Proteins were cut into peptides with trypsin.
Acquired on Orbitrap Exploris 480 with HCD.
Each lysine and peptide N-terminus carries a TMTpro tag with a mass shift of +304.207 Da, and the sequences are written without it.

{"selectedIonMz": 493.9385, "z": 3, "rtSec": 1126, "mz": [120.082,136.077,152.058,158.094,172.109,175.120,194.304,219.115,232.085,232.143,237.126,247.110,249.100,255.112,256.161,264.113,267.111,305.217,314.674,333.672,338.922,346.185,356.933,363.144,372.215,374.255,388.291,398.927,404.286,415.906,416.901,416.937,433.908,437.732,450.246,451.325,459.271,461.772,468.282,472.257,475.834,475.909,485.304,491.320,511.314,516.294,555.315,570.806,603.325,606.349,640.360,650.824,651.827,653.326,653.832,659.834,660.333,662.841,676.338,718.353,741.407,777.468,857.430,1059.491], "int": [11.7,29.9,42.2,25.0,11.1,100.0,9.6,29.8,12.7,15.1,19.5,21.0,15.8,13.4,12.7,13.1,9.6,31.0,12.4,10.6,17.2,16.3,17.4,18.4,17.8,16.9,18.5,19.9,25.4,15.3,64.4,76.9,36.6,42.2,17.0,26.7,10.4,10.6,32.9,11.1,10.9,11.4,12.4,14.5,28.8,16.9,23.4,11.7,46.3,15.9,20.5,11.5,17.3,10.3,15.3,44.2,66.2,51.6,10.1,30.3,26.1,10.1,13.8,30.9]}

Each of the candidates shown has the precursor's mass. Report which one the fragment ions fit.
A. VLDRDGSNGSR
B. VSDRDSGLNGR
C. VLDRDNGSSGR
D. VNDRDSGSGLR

B

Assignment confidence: confident
Labelled peaks: 175.120 y1, 603.325 y6, 437.732 y8^2+, 305.217 tag ion, 1059.491 y10-NH3, 718.353 y7, 404.286 b1, 158.094 y1-NH3, 516.294 y5, 346.185 y3, 606.349 b3, 232.143 y2, 491.320 b2, 857.430 y8-NH3, 459.271 y4